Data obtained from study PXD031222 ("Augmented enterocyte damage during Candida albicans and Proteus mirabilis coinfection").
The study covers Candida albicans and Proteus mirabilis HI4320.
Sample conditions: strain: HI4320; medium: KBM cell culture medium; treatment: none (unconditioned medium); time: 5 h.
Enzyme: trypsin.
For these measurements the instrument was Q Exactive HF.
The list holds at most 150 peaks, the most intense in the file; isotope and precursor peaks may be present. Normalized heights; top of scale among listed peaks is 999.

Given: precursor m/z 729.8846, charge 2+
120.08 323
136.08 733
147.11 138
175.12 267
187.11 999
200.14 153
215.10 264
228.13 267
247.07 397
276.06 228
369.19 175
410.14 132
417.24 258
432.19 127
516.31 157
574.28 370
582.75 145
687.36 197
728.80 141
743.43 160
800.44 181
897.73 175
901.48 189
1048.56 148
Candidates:
#1 DVDC[Carbamidomethyl]LLNLVAQAK | 90%
Modifications: carbamidomethylation on C4
Elemental formula: C62H107N17O21S
Precursor error: -0.1 ppm
Share of listed intensity explained: 34%
Cleavages seen: 5 of 12
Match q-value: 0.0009
Source protein: 2-octaprenyl-3-methyl-6-methoxy-1,4-benzoquinol hydroxylase (ubiF, B4EV29)
Species: Proteus mirabilis
Observed mass: 1457.755 Da
Order taken from the database: D1-V2, D3-L6, N7-L8, A10-A12
Peak labels: a(2) at 187.11, b(2) at 215.10, y(4) at 417.24, y(7) at 743.43, y(5) at 516.31, y(2)-18 at 200.14, y(1) at 147.11
Likely interfering peptide: MDYFTLLGMPNR, 2+, precursor 729.35. Ions: y(1) at 175.12, b(2) at 247.07, b(3) at 410.14, y(7) at 800.44, y(8) at 901.48, y(9) at 1048.56